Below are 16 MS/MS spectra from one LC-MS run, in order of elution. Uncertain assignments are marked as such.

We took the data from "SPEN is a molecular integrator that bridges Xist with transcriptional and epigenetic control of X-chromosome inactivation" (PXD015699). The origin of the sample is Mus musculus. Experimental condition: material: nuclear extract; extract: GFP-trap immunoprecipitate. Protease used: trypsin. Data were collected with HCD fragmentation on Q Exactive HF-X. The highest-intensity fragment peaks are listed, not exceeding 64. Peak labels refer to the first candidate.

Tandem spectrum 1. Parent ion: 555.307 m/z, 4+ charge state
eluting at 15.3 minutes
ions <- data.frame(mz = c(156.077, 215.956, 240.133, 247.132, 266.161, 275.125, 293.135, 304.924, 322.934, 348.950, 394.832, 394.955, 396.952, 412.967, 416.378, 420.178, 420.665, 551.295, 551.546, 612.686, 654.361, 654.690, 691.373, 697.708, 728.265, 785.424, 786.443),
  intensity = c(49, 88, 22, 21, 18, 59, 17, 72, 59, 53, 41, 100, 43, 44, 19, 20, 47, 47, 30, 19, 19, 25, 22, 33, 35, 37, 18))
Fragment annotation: none made
Assignment: no peptide assigned

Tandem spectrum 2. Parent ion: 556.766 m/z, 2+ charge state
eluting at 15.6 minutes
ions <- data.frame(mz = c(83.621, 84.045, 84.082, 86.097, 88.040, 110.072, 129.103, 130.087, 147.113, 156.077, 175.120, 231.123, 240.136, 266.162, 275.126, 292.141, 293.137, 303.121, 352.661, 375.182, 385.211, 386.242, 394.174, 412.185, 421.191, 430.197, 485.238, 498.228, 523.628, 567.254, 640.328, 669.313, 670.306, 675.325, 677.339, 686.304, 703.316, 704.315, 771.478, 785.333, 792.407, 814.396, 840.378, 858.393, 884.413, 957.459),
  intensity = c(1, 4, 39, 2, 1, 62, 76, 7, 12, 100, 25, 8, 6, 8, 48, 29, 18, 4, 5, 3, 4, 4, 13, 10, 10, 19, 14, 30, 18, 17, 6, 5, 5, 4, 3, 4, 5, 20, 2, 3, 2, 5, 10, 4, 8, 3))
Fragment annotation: none made
Assignment: no peptide assigned

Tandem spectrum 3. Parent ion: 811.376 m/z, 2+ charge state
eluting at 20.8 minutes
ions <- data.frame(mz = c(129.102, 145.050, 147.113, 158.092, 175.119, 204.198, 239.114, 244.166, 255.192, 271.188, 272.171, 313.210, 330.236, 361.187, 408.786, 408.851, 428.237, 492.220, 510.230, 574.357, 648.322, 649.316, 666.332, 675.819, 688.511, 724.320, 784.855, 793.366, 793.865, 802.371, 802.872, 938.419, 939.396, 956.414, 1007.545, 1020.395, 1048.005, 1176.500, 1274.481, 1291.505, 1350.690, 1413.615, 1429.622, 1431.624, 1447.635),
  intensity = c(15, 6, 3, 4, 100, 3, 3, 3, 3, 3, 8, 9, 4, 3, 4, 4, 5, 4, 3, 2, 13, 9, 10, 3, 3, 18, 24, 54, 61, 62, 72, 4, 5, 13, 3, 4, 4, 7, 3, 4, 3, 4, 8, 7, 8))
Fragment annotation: none made
Assignment: unidentified

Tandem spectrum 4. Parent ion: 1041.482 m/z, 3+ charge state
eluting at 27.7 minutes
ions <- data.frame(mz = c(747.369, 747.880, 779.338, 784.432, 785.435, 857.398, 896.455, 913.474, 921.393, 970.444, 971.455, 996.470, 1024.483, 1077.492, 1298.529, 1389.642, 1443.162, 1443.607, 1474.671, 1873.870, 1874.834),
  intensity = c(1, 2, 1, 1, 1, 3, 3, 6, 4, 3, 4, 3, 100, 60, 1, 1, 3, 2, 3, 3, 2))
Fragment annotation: none made
Assignment: none found

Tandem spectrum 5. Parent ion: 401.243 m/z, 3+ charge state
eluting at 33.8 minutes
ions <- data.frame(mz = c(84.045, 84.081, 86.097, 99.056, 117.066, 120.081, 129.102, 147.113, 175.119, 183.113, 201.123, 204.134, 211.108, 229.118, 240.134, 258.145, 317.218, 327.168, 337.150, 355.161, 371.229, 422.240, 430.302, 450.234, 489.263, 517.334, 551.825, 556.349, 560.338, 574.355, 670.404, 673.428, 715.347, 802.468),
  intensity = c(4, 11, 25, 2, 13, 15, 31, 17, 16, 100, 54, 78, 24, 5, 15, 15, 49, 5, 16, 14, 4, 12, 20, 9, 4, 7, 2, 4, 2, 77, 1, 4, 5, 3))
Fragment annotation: 147.113: y1 +K | 204.134: y2 +G | 317.218: y3 +I | 430.302: y4 +I | 517.334: y5 +S | 258.145: b3 +GSI | 371.229: b4 +I | 129.102: y1-18 | 240.134: b3-18 | 117.066: a2 | 84.081: K-17 immonium | 86.097: L/I immonium
Assignment: GSIINISSIIGK (confident)
Taxon: Mus musculus

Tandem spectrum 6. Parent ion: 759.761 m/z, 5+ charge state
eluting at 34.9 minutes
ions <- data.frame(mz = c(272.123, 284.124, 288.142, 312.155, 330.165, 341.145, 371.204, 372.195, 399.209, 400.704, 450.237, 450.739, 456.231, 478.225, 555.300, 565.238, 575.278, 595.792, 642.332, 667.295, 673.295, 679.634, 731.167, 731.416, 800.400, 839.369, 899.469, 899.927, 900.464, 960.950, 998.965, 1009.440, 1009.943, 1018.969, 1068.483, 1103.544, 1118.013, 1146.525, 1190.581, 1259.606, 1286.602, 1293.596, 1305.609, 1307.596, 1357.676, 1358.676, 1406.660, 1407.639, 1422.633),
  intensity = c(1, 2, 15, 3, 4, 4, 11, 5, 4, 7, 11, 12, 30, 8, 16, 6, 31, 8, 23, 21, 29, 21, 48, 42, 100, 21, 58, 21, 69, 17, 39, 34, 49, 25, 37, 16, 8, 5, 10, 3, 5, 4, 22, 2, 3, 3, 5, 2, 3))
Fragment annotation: none made
Assignment: not identified

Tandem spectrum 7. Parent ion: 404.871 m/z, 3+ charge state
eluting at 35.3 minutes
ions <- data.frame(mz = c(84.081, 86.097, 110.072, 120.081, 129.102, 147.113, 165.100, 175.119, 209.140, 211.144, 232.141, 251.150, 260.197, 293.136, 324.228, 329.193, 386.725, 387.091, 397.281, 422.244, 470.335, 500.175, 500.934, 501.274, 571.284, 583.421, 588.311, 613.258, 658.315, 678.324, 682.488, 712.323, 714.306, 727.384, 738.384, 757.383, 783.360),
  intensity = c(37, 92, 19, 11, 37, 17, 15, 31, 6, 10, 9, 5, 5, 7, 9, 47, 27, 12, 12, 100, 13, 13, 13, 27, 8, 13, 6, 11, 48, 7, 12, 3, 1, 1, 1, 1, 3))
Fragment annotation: 175.119: y1 +R | 232.141: y2 +G | 658.315: y6 | 329.193: b3 +RAT | 165.100: b3^2+
Assignment: RATPEPEEAGR (tentative)

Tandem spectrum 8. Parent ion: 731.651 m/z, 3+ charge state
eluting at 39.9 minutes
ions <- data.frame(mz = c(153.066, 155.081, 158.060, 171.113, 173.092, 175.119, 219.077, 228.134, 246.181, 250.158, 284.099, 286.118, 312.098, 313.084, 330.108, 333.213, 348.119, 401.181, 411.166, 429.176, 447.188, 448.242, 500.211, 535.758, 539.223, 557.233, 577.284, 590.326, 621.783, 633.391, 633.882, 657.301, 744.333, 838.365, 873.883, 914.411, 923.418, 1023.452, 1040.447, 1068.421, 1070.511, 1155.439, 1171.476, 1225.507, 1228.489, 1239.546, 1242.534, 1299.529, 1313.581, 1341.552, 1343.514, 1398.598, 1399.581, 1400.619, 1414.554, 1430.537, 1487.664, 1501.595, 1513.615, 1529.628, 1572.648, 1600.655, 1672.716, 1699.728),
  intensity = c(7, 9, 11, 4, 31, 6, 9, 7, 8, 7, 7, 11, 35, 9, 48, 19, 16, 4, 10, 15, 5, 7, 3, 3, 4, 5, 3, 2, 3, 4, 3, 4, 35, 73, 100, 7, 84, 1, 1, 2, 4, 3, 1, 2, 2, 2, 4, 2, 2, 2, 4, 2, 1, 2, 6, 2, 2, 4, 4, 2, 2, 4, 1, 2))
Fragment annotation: none made
Assignment: unassigned

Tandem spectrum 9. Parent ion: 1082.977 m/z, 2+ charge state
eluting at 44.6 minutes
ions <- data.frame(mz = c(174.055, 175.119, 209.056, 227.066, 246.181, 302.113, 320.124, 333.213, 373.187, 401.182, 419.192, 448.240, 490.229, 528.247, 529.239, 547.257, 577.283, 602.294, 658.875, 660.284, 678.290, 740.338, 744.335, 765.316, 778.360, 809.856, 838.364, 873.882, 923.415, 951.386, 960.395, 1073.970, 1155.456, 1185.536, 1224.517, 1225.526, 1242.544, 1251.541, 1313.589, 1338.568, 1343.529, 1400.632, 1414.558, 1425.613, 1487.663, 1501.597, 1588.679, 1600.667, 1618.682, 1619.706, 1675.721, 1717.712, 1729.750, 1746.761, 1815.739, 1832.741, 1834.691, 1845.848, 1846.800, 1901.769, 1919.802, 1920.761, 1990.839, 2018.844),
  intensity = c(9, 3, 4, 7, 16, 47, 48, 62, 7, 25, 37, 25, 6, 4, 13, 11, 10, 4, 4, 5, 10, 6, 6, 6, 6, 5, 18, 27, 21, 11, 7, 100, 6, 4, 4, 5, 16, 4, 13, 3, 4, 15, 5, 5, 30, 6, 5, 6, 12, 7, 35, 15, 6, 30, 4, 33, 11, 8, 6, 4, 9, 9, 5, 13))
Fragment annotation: none made
Assignment: unassigned

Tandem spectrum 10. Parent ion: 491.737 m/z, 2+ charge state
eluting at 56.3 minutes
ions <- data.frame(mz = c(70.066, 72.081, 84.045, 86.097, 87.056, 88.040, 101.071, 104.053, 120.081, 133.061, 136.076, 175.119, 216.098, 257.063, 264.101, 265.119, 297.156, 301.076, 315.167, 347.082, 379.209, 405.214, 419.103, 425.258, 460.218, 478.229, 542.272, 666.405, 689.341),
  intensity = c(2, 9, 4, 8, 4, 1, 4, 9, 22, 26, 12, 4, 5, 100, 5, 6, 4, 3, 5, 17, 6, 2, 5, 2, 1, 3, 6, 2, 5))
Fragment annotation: none made
Assignment: no reliable match

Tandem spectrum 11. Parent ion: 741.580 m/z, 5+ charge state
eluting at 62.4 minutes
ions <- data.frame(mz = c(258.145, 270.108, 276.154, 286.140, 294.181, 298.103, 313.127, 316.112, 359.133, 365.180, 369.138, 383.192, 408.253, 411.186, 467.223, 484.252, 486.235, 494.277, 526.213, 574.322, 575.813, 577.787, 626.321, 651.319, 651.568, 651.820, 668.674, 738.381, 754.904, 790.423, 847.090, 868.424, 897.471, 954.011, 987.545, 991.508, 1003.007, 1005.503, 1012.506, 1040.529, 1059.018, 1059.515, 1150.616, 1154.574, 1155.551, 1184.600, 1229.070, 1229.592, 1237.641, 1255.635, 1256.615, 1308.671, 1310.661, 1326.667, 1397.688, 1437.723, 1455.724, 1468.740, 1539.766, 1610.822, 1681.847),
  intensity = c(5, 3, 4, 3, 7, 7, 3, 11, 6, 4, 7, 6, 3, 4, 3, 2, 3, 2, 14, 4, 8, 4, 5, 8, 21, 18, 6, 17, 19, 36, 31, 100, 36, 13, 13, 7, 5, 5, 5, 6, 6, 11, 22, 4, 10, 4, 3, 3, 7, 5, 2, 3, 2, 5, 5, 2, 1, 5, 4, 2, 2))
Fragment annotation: 276.154: y2 +EK | 574.322: y5 +NAI | 408.253: y7^2+ +LK | 987.545: y9 +GD | 494.277: y9^2+ | 1150.616: y10 +Y | 575.813: y10^2+ | 1237.641: y11 +S | 1308.671: y12 +A | 1455.724: y13 +F | 258.145: y2-18 | 1437.723: y13-18 | 369.138: b4-17 | 467.223: b5-18
Assignment: QAGEVTFADAHRPKLNEGVVEFASYGDLKNAIEK (tentative)

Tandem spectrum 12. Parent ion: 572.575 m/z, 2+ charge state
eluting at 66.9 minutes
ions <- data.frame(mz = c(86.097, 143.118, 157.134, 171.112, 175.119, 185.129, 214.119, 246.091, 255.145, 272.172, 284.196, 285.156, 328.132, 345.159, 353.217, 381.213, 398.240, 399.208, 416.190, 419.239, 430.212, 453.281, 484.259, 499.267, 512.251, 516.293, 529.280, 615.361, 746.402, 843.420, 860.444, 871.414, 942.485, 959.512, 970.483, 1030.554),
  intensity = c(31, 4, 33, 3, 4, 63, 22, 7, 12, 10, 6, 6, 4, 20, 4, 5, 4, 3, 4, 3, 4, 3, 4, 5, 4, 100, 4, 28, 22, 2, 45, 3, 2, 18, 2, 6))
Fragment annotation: none made
Assignment: no confident match

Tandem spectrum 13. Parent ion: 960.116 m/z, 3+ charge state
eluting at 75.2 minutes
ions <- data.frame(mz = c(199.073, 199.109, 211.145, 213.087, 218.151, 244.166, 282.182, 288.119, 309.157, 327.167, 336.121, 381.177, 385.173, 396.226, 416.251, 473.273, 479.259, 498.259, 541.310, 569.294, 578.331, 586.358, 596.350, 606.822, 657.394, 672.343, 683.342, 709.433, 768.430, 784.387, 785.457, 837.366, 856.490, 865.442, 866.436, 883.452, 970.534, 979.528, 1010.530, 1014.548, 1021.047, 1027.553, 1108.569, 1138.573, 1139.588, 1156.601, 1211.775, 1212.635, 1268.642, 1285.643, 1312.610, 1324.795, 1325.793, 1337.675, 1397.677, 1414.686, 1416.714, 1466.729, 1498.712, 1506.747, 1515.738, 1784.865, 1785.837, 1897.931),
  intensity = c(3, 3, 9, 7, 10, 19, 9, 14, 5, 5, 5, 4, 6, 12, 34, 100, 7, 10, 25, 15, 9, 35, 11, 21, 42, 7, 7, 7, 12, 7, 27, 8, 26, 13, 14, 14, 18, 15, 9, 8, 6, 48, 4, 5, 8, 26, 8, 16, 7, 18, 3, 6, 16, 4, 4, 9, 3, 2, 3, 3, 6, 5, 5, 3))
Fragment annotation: none made
Assignment: no reliable match

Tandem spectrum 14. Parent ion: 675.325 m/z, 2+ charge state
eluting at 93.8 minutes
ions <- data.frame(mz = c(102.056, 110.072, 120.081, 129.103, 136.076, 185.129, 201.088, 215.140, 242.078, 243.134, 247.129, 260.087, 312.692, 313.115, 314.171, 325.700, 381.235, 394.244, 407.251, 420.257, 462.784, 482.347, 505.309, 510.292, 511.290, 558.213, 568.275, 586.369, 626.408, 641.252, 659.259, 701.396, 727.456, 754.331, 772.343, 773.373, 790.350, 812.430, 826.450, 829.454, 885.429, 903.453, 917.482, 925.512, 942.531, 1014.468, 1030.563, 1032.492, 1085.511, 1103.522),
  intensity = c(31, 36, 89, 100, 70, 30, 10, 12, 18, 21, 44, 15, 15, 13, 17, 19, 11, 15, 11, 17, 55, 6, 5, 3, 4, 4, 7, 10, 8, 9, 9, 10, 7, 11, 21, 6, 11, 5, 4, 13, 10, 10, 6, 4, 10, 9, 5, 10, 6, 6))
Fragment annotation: none made
Assignment: unassigned

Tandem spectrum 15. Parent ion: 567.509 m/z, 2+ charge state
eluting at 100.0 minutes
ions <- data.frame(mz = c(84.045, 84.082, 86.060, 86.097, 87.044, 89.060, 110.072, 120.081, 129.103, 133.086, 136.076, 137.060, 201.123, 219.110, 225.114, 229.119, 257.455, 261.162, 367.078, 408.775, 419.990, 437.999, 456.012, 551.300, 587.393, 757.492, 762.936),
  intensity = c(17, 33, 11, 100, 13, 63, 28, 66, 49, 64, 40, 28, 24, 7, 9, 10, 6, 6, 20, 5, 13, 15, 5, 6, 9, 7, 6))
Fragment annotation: none made
Assignment: unidentified

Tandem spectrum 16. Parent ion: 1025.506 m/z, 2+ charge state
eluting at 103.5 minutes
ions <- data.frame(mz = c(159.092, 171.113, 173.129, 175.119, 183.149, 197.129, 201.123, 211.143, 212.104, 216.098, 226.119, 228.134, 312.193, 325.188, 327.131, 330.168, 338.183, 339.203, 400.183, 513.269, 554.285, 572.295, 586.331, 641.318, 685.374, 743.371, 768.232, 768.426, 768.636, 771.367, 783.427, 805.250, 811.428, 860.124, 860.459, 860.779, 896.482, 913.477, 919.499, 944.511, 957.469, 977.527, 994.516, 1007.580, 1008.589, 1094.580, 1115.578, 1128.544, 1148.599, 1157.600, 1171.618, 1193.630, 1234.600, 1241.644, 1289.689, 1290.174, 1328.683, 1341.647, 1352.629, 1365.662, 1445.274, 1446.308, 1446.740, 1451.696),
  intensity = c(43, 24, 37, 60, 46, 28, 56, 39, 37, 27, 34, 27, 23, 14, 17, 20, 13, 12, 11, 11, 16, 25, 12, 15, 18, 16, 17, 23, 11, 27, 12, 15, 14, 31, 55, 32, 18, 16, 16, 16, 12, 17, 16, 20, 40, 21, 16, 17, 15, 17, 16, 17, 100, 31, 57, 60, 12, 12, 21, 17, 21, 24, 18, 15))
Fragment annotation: 1234.600: y10 | 330.168: b3 +TDL | 572.295: b5 +LE | 913.477: b8 +LMP | 554.285: b5-18 | 159.092: W immonium
Assignment: TDLLELMPPSQDFVWMK (leaning)